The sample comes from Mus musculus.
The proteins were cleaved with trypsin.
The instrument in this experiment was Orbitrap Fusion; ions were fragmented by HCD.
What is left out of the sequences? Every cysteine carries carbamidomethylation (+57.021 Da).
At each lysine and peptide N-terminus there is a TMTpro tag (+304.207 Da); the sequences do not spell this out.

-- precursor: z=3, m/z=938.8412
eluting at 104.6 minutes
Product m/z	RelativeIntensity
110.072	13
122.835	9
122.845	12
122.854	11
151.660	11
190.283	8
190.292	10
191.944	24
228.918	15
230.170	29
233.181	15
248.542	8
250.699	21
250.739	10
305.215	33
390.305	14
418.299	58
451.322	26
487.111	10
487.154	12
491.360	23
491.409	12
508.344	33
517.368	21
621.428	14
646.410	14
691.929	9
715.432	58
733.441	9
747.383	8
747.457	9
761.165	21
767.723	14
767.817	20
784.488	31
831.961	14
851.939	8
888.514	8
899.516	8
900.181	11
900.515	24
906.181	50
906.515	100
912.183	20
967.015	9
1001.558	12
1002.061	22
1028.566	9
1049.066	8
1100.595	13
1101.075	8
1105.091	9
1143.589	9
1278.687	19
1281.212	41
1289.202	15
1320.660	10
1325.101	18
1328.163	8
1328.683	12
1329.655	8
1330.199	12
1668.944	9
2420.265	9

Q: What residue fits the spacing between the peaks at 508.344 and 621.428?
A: Spacing 113.084 -> leucine or isoleucine (L/I), residue mass 113.084.

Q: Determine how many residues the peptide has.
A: It contains 16 residues.

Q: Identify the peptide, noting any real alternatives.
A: IVES[Phospho]PELSKDEDYLGK
Conf.: confident, 99%

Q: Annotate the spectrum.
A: 906.515: parent-H3PO4(3+) 13C; 418.299: b1; 715.432: b4-H3PO4; 906.181: parent-H3PO4(3+); 305.215: tag ion; 508.344: y2; 784.488: y4; 451.322: y1; 1002.061: y12(2+) 13C; 517.368: b2; 390.305: a1; 646.410: b3; 831.961: y9(2+); 621.428: y3; 1100.595: y14-H3PO4(2+); 1001.558: y12(2+); 1105.091: b14-H3PO4(2+); 1028.566: y6; 1143.589: y7; 967.015: b12-H3PO4(2+); 888.514: y10(2+); 899.516: y5